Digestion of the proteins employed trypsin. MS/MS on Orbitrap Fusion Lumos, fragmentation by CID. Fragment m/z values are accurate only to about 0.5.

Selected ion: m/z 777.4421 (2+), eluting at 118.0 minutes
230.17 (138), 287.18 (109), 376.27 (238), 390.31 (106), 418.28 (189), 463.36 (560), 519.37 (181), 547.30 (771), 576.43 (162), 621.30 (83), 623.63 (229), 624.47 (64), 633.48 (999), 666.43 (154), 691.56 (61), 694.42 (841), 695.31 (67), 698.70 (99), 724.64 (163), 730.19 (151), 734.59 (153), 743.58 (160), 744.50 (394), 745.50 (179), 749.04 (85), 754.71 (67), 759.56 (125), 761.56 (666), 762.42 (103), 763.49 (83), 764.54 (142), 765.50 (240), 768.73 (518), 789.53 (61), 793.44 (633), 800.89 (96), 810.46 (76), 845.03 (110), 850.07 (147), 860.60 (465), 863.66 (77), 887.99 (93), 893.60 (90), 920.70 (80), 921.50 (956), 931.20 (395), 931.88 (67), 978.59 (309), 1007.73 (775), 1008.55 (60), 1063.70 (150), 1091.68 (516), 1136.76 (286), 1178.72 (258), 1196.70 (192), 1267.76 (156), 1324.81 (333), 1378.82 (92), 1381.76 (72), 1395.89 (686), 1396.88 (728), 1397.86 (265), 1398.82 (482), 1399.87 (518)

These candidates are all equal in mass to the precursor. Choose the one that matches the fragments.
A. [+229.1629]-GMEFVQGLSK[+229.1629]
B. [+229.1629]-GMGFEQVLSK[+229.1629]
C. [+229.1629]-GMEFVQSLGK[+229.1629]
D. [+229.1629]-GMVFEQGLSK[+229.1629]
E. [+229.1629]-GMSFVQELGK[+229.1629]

Choice A ([+229.1629]-GMEFVQGLSK[+229.1629]).

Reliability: 0.99
Matched peaks: 287.18 (b1) | 376.27 (y1) | 390.31 (a2) | 418.28 (b2) | 463.36 (y2) | 519.37 (a3) | 547.30 (b3) | 576.43 (y3) | 633.48 (y4) | 666.43 (a4) | 694.42 (b4) | 695.31 (b4 isotope) | 743.58 (y5-H2O) | 744.50 (y5-NH3) | 745.50 (y5-NH3 isotope) | 761.56 (y5) | 762.42 (y5 isotope) | 765.50 (a5) | 768.73 (precursor-H2O++) | 793.44 (b5) | 860.60 (y6) | 921.50 (b6) | 978.59 (b7) | 1007.73 (y7) | 1008.55 (y7 isotope) | 1091.68 (b8) | 1136.76 (y8) | 1178.72 (b9) | 1267.76 (y9)